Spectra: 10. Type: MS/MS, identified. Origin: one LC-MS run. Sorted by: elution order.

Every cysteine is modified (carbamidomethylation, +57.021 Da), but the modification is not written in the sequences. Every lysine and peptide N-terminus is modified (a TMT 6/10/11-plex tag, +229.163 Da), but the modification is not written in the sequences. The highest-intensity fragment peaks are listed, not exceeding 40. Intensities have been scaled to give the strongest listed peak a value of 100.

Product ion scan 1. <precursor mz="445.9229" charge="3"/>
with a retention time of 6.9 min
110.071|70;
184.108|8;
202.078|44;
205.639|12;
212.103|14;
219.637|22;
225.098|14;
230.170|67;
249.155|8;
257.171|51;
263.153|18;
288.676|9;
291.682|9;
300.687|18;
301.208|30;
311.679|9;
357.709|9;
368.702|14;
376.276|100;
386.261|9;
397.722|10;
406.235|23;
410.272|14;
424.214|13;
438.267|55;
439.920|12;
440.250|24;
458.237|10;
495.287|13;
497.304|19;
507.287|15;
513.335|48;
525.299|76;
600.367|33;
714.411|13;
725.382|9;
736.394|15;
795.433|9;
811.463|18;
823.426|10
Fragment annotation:
mz,ion
110.071,imm. H
184.108,int(PN-CO)
212.103,int(PN)
219.637,b2^2+
225.098,int(HS)
230.170,cleaved tag
257.171,y2^2+
263.153,b3^2+
291.682,y3-H2O^2+
300.687,y3^2+
301.208,b1
311.679,b4^2+
357.709,y4^2+
368.702,b5^2+
376.276,y1
397.722,y5-NH3^2+
406.235,y5^2+
410.272,a2
438.267,b2
439.920,prec-H2O^3+
440.250,prec-NH3^3+
497.304,a3
507.287,b3-H2O
513.335,y2
525.299,b3
600.367,y3
714.411,y4
736.394,b5
795.433,a6
811.463,y5
823.426,b6
Leading candidate: AHSPNSHK (prob. 99%)
PTMs: only the fixed ones

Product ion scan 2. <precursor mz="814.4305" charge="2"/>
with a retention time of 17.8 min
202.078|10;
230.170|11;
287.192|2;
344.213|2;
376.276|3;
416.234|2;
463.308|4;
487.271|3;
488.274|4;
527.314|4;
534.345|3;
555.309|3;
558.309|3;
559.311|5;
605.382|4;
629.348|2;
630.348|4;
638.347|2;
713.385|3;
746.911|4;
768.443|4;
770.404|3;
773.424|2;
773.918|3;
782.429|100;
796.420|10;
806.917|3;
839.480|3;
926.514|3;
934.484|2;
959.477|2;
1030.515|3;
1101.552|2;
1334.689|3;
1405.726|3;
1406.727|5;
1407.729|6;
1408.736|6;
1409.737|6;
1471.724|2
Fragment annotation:
mz,ion
230.170,cleaved tag
287.192,b1
344.213,b2
376.276,y1
463.308,y2
527.314,a4
534.345,y3
555.309,b4
605.382,y4
638.347,b5-CH4SO
768.443,y5
782.429,prec-CH4SO^2+
796.420,b7-CH4SO
839.480,y6
926.514,y7
959.477,b8-CH4SO
1030.515,b9-CH4SO
1101.552,b10-CH4SO
Leading candidate: GGPNM[Oxidation]SAYAASK (prob. 90%)
PTMs: oxidation on M5

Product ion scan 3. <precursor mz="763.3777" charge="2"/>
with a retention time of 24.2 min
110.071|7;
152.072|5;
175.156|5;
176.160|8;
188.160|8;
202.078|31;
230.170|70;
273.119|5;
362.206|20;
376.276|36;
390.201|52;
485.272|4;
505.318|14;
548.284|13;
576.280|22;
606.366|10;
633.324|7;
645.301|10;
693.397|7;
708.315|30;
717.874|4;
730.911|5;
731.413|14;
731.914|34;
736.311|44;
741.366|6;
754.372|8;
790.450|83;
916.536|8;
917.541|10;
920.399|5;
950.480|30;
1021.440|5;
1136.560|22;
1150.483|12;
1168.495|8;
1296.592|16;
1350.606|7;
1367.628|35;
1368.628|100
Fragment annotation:
mz,ion
230.170,cleaved tag
362.206,a1
376.276,y1
390.201,b1
505.318,y2
548.284,a2
576.280,b2
606.366,y3
693.397,y4
708.315,a3
736.311,b3
754.372,prec-H2O^2+
790.450,y5
920.399,b5
950.480,y6
1021.440,b6
1136.560,y7
1150.483,b7
Leading candidate: CWCPSTEK (prob. 99%)
PTMs: only the fixed ones

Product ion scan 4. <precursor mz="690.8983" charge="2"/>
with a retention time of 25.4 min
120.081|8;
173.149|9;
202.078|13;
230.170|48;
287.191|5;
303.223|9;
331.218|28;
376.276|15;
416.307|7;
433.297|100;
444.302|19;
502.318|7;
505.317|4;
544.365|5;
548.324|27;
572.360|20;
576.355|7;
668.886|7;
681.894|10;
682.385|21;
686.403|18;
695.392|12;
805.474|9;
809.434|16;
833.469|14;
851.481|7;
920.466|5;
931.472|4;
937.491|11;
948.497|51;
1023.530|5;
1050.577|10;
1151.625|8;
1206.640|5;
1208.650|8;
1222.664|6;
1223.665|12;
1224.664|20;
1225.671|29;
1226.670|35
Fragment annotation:
mz,ion
120.081,imm. F
230.170,cleaved tag
303.223,a1
331.218,b1
376.276,y1
416.307,a2
433.297,y2
444.302,b2
544.365,a3
548.324,y3
572.360,b3
681.894,prec-H2O^2+
682.385,prec-NH3^2+
686.403,b4
695.392,y4
805.474,a5
809.434,y5
833.469,b5
920.466,y6-NH3
931.472,b6-NH3
937.491,y6
948.497,b6
1050.577,y7
Leading candidate: TLQNFDGK (prob. 99%)
PTMs: only the fixed ones

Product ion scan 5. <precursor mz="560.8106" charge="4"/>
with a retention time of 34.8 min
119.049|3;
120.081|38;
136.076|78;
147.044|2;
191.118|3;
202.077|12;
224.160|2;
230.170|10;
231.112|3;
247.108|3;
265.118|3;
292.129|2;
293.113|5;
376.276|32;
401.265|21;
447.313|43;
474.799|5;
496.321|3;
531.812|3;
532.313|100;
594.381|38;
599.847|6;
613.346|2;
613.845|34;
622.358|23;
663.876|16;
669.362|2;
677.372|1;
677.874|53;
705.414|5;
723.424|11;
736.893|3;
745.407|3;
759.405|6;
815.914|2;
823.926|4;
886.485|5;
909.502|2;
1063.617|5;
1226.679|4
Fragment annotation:
mz,ion
120.081,imm. F
136.076,imm. Y
224.160,y2^2+
230.170,cleaved tag
265.118,int(YE-CO)
292.129,int(YQ)
293.113,int(YE)
376.276,y1
401.265,b3^2+
447.313,y2
474.799,b4^2+
532.313,b5^2+
594.381,y3
613.845,b6^2+
669.362,b7-NH3^2+
677.874,b7^2+
705.414,y4-H2O
723.424,y4
759.405,b8^2+
823.926,b9^2+
886.485,y5
1063.617,b5
1226.679,b6
Leading candidate: KVDFDYQYEFAK (prob. 99%)
PTMs: only the fixed ones

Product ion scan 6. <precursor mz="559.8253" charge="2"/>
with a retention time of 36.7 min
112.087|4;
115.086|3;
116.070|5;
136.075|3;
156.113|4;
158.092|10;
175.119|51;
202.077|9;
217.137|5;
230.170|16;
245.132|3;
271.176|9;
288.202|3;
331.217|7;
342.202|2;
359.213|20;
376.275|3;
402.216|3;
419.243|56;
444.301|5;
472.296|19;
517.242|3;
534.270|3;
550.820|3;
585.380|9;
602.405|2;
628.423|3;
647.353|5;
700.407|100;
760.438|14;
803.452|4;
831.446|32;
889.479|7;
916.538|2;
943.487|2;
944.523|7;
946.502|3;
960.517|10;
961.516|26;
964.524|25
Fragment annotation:
mz,ion
112.087,imm. R-NH3
158.092,y1-NH3
175.119,y1
217.137,int(ML-CO)
230.170,cleaved tag
245.132,int(ML)
271.176,y2-NH3
288.202,y2
331.217,a1
342.202,int(IID)
359.213,b1
402.216,y3-NH3
419.243,y3
444.301,a2
472.296,b2
517.242,y4-NH3
534.270,y4
550.820,prec-H2O^2+
585.380,b3
647.353,y5
700.407,b4
760.438,y6
803.452,a5
831.446,b5
916.538,a6
944.523,b6
Leading candidate: EIIDMLR (prob. 99%)
PTMs: only the fixed ones

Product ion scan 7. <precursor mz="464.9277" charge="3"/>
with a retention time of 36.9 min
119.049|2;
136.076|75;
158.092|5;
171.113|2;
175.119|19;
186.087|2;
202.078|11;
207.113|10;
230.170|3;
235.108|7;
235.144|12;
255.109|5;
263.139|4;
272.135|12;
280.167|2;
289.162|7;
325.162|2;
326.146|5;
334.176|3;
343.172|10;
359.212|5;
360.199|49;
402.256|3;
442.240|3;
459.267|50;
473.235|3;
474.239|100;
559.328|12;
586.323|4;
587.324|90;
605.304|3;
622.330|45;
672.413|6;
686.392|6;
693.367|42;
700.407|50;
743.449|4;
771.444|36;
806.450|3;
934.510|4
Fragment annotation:
mz,ion
136.076,imm. Y
158.092,y1-NH3
171.113,int(VA)
175.119,y1
186.087,int(AN)
207.113,int(AY-CO)
230.170,cleaved tag
235.108,int(AY)
235.144,int(YV-CO)
263.139,int(YV)
272.135,y2-NH3
289.162,y2
334.176,int(AYV)
343.172,y3-NH3
359.212,b1
360.199,y3
442.240,y4-NH3
459.267,y4
474.239,b2
559.328,a3
587.324,b3
605.304,y5-NH3
622.330,y5
672.413,a4
693.367,y6
700.407,b4
743.449,a5
771.444,b5
806.450,y7
934.510,b6
Leading candidate: EDILAYVANR (prob. 99%)
PTMs: only the fixed ones

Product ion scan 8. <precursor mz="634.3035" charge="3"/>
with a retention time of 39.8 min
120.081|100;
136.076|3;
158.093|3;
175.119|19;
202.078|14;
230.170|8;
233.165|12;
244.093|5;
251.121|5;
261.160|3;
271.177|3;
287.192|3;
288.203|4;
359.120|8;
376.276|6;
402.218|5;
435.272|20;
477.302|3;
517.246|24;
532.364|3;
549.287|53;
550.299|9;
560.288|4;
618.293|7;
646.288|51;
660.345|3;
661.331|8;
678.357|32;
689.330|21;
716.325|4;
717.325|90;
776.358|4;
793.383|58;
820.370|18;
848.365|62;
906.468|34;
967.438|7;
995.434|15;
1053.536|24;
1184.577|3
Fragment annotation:
mz,ion
120.081,imm. F
158.093,y1-NH3
175.119,y1
230.170,cleaved tag
233.165,int(FI-CO)
244.093,int(DQ)
261.160,int(FI)
271.177,y2-NH3
287.192,b1
288.203,y2
359.120,int(DQD)
402.218,b2
435.272,y3
517.246,b3
550.299,y4
618.293,a4
646.288,b4
660.345,y5-H2O
661.331,y5-NH3
678.357,y5
689.330,a5
717.325,b5
776.358,y6-NH3
793.383,y6
820.370,a6
848.365,b6
906.468,y7
967.438,a7
995.434,b7
1053.536,y8
1184.577,y9
Leading candidate: GDDEAMFIDQDFLR (prob. 99%)
PTMs: only the fixed ones

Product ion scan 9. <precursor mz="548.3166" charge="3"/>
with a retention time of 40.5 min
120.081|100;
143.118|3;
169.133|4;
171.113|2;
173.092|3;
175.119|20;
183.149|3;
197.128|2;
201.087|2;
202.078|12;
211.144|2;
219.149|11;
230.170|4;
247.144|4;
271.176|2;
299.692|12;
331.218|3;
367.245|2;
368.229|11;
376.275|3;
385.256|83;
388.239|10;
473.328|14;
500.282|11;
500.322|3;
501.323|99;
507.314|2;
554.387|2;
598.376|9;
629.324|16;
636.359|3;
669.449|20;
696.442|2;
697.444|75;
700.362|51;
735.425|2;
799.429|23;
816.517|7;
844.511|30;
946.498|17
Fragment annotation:
mz,ion
120.081,imm. F
143.118,int(GL-CO)
169.133,int(PV-CO)
171.113,int(GL)
173.092,int(AE-CO)
175.119,y1
183.149,int(LP-CO)
197.128,int(PV)
201.087,int(AE)
211.144,int(LP)
219.149,int(VF-CO)
230.170,cleaved tag
247.144,int(VF)
271.176,y2-NH3
331.218,b1
367.245,y3-H2O
368.229,y3-NH3
385.256,y3
388.239,b2
473.328,a3
500.282,y4
501.323,b3
598.376,b4
629.324,y5
669.449,a5
697.444,b5
700.362,y6
799.429,y7
816.517,a6
844.511,b6
946.498,y8
Leading candidate: TGLPVFVAEDPLR (prob. 99%)
PTMs: only the fixed ones

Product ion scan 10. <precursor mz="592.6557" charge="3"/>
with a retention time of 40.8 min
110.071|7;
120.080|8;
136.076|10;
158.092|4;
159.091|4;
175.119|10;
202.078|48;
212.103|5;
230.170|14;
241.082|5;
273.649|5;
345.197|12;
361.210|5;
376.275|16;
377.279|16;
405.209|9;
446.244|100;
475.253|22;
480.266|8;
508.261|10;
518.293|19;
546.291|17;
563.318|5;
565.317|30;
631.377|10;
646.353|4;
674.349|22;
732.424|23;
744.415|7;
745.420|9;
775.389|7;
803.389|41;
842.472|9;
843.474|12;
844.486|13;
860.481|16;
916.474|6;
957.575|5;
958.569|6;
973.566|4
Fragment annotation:
mz,ion
158.092,y1-NH3
175.119,y1
230.170,cleaved tag
361.210,b1
405.209,y3
475.253,b2
518.293,y4
546.291,b3
631.377,y5
646.353,a4
674.349,b4
732.424,y6
803.389,b5
842.472,y7-H2O
860.481,y7
916.474,b6
973.566,y8
Leading candidate: MNAQELQTLLTER (prob. 99%)
PTMs: only the fixed ones

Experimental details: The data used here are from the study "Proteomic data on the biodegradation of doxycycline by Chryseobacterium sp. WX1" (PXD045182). The specimen is from Chryseobacterium sp. P567. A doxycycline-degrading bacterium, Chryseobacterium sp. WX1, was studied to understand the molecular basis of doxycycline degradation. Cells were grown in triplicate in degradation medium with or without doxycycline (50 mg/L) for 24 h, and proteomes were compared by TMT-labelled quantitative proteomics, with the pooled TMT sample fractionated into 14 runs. Sample conditions: strain: WX1; material: cells; time: 24 h; medium: doxycycline degradation medium. The protein sample was treated with trypsin for digestion. Fragmentation was carried out by HCD, with Orbitrap Exploris 480 as the instrument.